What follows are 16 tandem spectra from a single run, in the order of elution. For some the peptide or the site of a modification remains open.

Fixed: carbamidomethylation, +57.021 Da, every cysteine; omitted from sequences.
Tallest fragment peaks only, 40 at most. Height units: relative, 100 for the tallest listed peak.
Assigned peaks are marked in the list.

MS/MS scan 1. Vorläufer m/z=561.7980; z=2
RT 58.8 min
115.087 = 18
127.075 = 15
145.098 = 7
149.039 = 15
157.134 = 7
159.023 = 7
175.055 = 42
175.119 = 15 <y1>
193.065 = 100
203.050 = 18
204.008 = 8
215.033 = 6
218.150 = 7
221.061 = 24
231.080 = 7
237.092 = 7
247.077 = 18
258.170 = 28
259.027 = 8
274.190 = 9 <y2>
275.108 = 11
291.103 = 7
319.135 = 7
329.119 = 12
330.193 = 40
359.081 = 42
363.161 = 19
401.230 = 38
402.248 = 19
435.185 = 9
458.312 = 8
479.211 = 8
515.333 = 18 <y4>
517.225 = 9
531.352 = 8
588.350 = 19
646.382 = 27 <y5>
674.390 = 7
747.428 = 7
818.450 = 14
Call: MSGTVMQIVR picked at isotope +1 (0.55)

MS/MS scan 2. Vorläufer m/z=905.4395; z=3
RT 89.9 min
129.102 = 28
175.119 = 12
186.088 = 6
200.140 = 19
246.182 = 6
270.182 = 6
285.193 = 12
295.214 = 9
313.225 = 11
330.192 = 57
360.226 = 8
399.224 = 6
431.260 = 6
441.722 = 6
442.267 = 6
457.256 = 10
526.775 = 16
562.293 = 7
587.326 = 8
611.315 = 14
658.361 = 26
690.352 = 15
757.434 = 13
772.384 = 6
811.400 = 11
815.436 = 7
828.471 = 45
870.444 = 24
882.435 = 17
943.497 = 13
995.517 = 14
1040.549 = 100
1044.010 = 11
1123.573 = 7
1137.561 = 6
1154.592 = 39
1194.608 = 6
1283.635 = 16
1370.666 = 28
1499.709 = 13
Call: unknown

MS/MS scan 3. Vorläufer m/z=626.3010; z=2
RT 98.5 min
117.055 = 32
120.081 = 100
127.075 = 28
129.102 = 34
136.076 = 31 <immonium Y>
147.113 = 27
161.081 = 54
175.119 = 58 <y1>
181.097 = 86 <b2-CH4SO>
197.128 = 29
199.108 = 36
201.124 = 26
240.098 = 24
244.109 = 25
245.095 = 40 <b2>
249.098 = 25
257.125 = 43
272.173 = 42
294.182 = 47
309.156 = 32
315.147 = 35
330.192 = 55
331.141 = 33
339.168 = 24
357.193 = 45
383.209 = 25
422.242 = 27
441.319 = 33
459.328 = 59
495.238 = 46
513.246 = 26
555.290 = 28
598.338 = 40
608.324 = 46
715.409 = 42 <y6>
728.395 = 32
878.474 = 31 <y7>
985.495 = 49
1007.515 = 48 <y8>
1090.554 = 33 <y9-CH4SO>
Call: PM(+15.99)EYALELNR (0.60) or EHGAEPDLLDR (0.10)
More than one sequence is compatible with the scan.

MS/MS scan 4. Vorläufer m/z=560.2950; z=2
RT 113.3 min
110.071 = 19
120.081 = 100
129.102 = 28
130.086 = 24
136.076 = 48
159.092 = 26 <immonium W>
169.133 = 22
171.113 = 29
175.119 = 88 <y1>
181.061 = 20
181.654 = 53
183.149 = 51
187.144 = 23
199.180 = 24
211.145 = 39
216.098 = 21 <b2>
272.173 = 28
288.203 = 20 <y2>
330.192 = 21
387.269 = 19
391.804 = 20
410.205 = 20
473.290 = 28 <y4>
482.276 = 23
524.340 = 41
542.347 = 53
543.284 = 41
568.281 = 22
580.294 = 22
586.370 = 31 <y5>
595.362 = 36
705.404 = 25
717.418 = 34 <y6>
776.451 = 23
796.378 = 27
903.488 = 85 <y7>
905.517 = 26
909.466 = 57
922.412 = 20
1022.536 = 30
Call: SQWMLANLR picked at isotope +1 (0.99)
Modifications: none | Protein match: carbonic anhydrase (Rv3273, P96878) | Taxon: Mycobacterium tuberculosis

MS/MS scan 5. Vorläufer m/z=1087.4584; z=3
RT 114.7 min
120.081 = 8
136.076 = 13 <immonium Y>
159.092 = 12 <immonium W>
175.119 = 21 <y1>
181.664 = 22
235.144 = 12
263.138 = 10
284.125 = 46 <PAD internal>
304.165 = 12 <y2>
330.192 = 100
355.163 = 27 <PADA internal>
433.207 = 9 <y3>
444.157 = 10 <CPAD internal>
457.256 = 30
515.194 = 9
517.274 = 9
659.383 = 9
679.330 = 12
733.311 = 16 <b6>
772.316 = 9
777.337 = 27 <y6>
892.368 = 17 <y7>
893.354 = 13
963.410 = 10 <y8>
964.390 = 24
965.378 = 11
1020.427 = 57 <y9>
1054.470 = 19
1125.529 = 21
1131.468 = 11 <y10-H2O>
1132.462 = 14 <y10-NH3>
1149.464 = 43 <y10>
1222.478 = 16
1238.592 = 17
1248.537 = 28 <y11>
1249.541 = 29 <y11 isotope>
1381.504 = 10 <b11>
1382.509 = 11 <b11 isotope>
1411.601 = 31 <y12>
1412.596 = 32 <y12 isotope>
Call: CIGCELCAWACPADAIYVEGADNTEEER picked at isotope +1 (0.90)
Modifications: only the fixed ones | Protein match: NADH-quinone oxidoreductase subunit I (nuoI, P9WJG9) | Taxon: Mycobacterium tuberculosis

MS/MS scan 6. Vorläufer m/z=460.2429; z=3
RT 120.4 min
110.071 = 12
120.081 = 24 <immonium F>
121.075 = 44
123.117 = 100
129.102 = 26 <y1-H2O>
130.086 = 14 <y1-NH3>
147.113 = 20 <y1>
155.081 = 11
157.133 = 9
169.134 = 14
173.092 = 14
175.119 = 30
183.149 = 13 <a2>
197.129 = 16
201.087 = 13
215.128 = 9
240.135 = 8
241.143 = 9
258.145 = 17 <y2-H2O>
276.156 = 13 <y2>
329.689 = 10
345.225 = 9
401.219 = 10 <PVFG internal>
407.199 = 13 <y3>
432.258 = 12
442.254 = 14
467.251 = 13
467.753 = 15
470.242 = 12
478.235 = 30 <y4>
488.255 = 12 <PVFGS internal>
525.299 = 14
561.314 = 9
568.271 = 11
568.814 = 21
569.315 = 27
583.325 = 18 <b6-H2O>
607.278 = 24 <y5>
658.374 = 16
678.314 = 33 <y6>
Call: LPVFGSVAEAMEK picked at isotope +1 (0.99)
Modifications: none | Protein match: Succinate--CoA ligase [ADP-forming] subunit alpha (sucD, P9WGC7) | Taxon: Mycobacterium tuberculosis

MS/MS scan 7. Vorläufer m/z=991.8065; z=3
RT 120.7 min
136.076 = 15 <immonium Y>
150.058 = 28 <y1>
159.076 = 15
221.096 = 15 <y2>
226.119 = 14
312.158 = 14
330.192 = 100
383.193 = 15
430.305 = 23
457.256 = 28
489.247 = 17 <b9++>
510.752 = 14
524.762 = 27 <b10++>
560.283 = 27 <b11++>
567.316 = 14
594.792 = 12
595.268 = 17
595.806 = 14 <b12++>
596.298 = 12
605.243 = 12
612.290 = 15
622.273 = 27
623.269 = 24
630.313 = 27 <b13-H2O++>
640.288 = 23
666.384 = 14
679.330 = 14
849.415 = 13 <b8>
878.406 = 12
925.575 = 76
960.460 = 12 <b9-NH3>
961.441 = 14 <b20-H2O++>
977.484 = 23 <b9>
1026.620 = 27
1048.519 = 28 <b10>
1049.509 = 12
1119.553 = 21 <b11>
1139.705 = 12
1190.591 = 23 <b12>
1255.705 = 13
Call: VNEALHNAQAAASAYNDAAGEQLTAALSAM (0.60)

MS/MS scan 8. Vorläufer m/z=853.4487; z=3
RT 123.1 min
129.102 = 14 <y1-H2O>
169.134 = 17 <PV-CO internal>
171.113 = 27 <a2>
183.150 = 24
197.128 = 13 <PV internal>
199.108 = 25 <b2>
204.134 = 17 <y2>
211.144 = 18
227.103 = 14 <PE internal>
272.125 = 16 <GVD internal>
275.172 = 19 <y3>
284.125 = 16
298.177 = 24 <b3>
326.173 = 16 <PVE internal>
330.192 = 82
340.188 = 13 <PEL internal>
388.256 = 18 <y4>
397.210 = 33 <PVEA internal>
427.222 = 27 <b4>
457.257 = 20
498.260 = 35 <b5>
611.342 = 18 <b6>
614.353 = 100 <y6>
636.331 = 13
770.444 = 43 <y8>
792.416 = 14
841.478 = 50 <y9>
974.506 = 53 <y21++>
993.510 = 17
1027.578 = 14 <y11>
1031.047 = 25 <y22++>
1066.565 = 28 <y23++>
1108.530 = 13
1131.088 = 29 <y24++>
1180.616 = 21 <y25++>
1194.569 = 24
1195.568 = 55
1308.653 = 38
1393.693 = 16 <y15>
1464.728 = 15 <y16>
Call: TPVEAIGVDLVAGADTSVAGVPELAGK with a sodium ion in place of a proton (+21.982 Da); the site is not settled (0.90)
Protein match: 5-methyltetrahydropteroyltriglutamate--homocysteine methyltransferase (metE, P9WK07) | Taxon: Mycobacterium tuberculosis

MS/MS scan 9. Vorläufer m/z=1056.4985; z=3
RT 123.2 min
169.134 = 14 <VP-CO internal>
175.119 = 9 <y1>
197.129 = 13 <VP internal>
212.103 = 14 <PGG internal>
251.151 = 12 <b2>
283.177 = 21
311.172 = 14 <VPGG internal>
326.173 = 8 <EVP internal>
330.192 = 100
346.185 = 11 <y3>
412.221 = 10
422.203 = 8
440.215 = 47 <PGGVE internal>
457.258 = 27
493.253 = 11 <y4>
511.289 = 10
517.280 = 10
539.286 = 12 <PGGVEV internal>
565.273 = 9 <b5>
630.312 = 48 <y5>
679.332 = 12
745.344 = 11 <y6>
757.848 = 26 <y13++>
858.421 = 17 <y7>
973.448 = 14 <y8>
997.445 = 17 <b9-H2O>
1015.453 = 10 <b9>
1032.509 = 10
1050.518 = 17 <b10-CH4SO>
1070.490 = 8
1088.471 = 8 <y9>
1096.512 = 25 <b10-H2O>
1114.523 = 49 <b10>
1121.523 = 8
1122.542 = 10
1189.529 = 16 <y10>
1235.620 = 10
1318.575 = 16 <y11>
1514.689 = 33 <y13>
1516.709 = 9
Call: LHEGQTTM(+15.99)TVPGGVEVPVETDDIDHFGNR picked at isotope +1 (0.99)
Modifications: oxidation on M8 | Protein match: DNA-directed RNA polymerase subunit beta (rpoB, P9WGY9) | Taxon: Mycobacterium tuberculosis

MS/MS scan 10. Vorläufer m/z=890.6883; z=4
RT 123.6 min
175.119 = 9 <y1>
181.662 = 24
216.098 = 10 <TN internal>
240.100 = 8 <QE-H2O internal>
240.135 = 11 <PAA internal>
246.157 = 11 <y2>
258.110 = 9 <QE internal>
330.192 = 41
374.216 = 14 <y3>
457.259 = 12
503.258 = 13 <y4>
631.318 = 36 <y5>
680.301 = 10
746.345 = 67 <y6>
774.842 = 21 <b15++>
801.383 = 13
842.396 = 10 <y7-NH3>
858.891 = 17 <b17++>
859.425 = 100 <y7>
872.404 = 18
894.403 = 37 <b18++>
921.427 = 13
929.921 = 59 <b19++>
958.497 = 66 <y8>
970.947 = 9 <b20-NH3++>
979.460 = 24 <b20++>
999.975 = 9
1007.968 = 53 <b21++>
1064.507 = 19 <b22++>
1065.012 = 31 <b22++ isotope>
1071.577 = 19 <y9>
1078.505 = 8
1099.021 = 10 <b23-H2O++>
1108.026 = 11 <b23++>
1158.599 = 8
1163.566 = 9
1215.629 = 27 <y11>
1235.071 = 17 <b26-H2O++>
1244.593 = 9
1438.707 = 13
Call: DGTNSLDNAIHHGTDPAAAVGLSQGSLVLDQEQAR picked at isotope +2 (0.99)
Modifications: none | Protein match: Diacyltrehalose acyltransferase Chp2 (chp2, O50440) | Taxon: Mycobacterium tuberculosis

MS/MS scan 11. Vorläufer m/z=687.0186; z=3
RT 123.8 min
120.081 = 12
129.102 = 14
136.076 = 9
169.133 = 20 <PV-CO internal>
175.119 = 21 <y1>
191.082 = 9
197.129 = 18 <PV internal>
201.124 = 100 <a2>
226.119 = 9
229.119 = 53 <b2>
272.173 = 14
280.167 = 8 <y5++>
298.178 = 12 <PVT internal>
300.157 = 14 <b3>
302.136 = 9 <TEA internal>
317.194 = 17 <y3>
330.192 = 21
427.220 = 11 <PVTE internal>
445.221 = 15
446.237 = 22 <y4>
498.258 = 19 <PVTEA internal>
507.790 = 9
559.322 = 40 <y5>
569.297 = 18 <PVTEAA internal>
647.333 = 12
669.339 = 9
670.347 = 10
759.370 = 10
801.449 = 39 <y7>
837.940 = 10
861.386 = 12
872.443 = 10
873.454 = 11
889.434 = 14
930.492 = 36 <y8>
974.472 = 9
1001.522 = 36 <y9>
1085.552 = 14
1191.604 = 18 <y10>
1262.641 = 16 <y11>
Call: DLAPVTEAAW(+3.99)AEIELEAAR (0.90)
Modifications: oxidation to kynurenine on W10 | Protein match: Type 1 encapsulin shell protein (enc, I6WZG6) | Taxon: Mycobacterium tuberculosis

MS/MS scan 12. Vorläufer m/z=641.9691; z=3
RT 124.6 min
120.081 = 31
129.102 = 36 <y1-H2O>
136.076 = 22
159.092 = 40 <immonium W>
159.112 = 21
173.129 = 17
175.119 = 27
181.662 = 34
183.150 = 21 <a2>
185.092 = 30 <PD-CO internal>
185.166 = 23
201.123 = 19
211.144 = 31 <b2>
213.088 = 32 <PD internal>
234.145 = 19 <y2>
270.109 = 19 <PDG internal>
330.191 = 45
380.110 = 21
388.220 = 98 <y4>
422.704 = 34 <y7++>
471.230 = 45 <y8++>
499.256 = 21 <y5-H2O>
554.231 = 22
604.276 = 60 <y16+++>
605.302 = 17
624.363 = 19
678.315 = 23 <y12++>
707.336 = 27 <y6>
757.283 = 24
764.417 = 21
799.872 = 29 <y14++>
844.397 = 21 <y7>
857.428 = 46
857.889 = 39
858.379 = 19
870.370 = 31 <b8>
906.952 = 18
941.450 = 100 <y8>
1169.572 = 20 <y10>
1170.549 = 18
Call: LPDGWDADLPHW(+3.99)EPGSK (0.90)
Modifications: oxidation to kynurenine on W12 | Protein match: Transketolase (tkt, P9WG25) | Taxon: Mycobacterium tuberculosis

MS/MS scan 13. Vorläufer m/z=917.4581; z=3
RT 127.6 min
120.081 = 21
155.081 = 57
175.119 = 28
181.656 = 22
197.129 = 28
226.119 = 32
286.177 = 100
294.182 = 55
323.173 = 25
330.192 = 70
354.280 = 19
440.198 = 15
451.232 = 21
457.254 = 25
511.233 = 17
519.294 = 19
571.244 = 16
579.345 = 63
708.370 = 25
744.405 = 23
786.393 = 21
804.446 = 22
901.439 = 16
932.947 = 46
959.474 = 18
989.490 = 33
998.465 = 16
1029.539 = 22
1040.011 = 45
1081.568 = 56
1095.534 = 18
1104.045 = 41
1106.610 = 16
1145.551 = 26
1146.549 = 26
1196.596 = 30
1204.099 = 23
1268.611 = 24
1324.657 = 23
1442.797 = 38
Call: no peptide assigned

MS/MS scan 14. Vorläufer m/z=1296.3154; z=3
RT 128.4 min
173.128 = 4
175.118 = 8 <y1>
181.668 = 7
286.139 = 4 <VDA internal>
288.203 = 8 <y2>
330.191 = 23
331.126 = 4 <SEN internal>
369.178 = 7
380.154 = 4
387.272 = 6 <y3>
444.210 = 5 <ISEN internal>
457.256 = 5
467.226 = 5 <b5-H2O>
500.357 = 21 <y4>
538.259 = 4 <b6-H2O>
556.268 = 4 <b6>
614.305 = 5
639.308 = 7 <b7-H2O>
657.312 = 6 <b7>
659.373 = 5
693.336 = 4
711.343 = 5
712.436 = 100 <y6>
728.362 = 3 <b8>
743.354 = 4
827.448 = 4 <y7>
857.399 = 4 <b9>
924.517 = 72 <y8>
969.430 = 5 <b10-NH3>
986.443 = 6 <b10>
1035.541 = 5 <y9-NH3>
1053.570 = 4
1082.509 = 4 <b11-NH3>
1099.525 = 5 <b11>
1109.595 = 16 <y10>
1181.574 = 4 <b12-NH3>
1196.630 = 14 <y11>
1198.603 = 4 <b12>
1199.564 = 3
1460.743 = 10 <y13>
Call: ELANGATAEELVDAVTVEGISENLYTSGQPDPDLVIR picked at isotope +1 (0.90)
Modifications: none | Protein match: (2Z,6E)-farnesyl diphosphate synthase (Rv1086, P9WFF5) | Taxon: Mycobacterium tuberculosis

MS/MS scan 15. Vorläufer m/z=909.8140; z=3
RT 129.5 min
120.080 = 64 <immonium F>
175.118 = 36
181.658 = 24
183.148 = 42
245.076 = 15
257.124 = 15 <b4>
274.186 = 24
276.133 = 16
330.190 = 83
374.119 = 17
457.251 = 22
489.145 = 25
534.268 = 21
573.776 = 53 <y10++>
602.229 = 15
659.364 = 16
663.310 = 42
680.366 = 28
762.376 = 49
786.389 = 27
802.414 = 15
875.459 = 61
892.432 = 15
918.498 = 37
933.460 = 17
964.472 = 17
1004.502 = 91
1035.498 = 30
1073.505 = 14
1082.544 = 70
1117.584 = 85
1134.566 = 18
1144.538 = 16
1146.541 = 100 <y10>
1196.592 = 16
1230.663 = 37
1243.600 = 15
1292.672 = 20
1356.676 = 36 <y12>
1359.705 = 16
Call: GAGAVLNIASIAGFQPIPYM(+15.99)AVYSATK picked at isotope +1 (0.35)

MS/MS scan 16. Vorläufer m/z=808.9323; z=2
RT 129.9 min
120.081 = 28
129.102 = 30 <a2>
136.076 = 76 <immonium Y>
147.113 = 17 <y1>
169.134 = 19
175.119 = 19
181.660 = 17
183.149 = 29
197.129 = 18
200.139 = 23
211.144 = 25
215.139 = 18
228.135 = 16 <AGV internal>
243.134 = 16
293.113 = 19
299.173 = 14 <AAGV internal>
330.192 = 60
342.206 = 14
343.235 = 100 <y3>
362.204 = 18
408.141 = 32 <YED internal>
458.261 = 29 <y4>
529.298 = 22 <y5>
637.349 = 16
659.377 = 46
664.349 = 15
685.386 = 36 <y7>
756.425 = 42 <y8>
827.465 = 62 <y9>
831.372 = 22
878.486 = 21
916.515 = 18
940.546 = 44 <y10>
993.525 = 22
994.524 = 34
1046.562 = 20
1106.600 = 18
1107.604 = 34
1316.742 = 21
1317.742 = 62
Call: GVYEDLLAAGVADPVK (0.99)
Modifications: none | Protein match: Chaperonin GroEL 2 (groEL2, P9WPE7) | Taxon: Mycobacterium tuberculosis

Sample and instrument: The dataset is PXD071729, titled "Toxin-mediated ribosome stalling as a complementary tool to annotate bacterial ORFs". This sample is of Mycobacterium tuberculosis H37Rv origin. The peptides come from proteins digested with trypsin. Measurements were performed with Orbitrap Eclipse as the instrument.